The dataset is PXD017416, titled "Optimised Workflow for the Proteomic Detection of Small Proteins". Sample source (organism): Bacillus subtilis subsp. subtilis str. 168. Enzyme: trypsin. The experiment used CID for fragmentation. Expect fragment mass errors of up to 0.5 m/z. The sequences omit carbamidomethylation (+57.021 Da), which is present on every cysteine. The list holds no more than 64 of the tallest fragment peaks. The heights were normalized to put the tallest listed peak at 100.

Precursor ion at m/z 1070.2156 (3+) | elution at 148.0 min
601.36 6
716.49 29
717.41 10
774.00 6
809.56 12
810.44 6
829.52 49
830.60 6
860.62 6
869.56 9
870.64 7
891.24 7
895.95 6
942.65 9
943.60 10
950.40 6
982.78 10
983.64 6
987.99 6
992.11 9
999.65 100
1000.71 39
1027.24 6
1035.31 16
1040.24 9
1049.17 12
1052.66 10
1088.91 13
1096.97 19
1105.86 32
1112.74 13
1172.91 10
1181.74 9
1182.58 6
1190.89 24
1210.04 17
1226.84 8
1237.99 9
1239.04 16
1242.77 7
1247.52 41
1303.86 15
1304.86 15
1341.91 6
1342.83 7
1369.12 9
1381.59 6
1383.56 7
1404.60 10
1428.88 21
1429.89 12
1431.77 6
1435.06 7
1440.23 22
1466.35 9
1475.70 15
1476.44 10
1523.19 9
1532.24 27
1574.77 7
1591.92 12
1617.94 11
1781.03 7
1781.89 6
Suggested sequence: LGPFGFLHLSSFNEAYSDNLGLLDQAAALK
Estimated probability: 0.99
Modified residues: none | Formula: C148H222N36O44 | Theoretical neutral mass: 3207.6241 Da | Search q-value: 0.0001 | From protein: Para-nitrobenzyl esterase (pnbA, P37967) | Protein positions: 138-167 | Taxon: Bacillus subtilis
Matched peaks: y7+ 716.49 | y7+ M+1 717.41 | b14++ 774.00 | b15++ 809.56 | y8+ 829.52 | y8+ M+1 830.60 | b8+ 869.56 | b16++ 891.24 | y9+ 942.65 | b18++ 992.11 | y10+ 999.65 | y10+ M+1 1000.71 | y19++ 1027.24 | b19-H2O++ 1040.24 | b19++ 1049.17 | b20++ 1105.86 | y11+ 1112.74 | b22-H2O++ 1181.74 | b22++ 1190.89 | y12+ 1226.84 | y23++ or b23-NH3++ 1239.04 | b23++ 1247.52 | b12+ 1303.86 | b24++ 1304.86 | y13+ 1341.91 | b25++ or y25++ 1369.12 | b26++ 1404.60 | y14+ 1428.88 | y14+ M+1 1429.89 | b28-H2O++ 1466.35 | b28++ 1475.70 | b29++ 1532.24 | y15+ 1591.92 | b15+ 1617.94 | b16+ 1781.03 | b16+ M+1 1781.89